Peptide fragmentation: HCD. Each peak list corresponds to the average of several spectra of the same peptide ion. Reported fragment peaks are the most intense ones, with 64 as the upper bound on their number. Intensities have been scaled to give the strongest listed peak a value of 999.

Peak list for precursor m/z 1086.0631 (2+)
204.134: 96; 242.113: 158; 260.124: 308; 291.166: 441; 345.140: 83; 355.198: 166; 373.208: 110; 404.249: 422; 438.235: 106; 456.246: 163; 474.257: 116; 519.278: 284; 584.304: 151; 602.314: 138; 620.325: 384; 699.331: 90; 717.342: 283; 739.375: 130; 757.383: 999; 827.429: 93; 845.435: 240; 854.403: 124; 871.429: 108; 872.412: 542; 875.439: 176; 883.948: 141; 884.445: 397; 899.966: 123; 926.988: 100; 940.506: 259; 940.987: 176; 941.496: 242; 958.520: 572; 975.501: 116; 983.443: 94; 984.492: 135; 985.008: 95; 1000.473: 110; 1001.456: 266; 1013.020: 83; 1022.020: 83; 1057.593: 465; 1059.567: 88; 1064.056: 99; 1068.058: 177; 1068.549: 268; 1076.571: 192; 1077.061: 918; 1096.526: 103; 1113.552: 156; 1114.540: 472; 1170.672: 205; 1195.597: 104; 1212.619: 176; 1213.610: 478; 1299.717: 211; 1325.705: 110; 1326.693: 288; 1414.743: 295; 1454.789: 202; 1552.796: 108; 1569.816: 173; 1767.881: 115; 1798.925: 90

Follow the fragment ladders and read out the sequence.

The precursor ion (m/z 1086.0631, charge 2+) has a neutral mass of 2170.112 Da.

y ladder, starting at 19.018 for water plus a proton, read from the C-terminus:
y2 204.134: +185.116 = a gap that could be G + K
y3 291.166: +87.032 = S
y4 404.249: +113.083 = L/I
y5 519.278: +115.029 = D
y6 620.325: +101.047 = T
y7 757.383: +137.058 = H
y8 872.412: +115.029 = a gap consistent with D
y9 1001.456: +129.044 = E
y10 1114.540: +113.084 = L/I
y11 1213.610: +99.070 = V
y12 1326.693: +113.083 = L/I
y13 1454.789: +128.096 = K
y14 1569.816: +115.027 = D
y16 1798.925: +229.109 = a gap that could be Q + T
How far from the last y ion to MH+? 372.19 = a stretch that the mass alone does not identify

b ions: N-terminus first, starting mass one proton (1.007):
b ion 260.124: +259.117 = a gap that could be C + R, or K + M, or M + Q
b ion 373.208: +113.084 = L/I
b ion 474.257: +101.049 = T
b ion 602.314: +128.057 = Q
b ion 717.342: +115.028 = D
b ion 845.435: +128.093 = K
b ion 958.520: +113.085 = L/I
b ion 1057.593: +99.073 = V
b ion 1170.672: +113.079 = L/I
b ion 1299.717: +129.045 = E
b ion 1414.743: +115.026 = a gap consistent with D
b ion 1767.881: +353.138 = a stretch that the mass alone does not identify

Partial sequence: <259.117>LTQDKLVLE<115.026>HTDLS<185.116>. L is written for L/I.

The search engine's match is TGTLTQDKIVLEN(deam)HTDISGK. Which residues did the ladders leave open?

- TGT: calculated 259.117, observed 259.117
- N(deam): calculated 115.027, observed 115.026
- GK: calculated 185.116, observed 185.116
Whole peptide: calculated 2170.112 Da, measured 2170.112.

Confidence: 0.99
Matched peaks:
204.134	y2+
242.113	b3-H2O+
260.124	b3+
291.166	y3+
345.140	TQD internal
355.198	b4-H2O+
373.208	b4+
404.249	y4+
456.246	b5-H2O+
474.257	b5+
519.278	y5+
584.304	b6-H2O+
602.314	b6+
620.325	y6+
699.331	b7-H2O+
717.342	b7+
739.375	y7-H2O+
757.383	y7+
827.429	b8-H2O+
845.435	b8+
854.403	y8-H2O+
872.412	y8+
875.439	b16-H2O++
884.445	b16++
899.966	y16++
940.506	b9-H2O+
940.987	b17++
941.496	b9-NH3+
958.520	b9+
975.501	b18-H2O++
983.443	y9-H2O+
984.492	b18++
985.008	b18++ isotope
1001.456	y9+
1013.020	b19++
1057.593	b10+
1077.061	p-H2O++
1096.526	y10-H2O+
1114.540	y10+
1170.672	b11+
1195.597	y11-H2O+
1213.610	y11+
1299.717	b12+
1326.693	y12+
1414.743	b13+
1454.789	y13+
1552.796	y14-NH3+
1569.816	y14+
1767.881	b16+
1798.925	y16+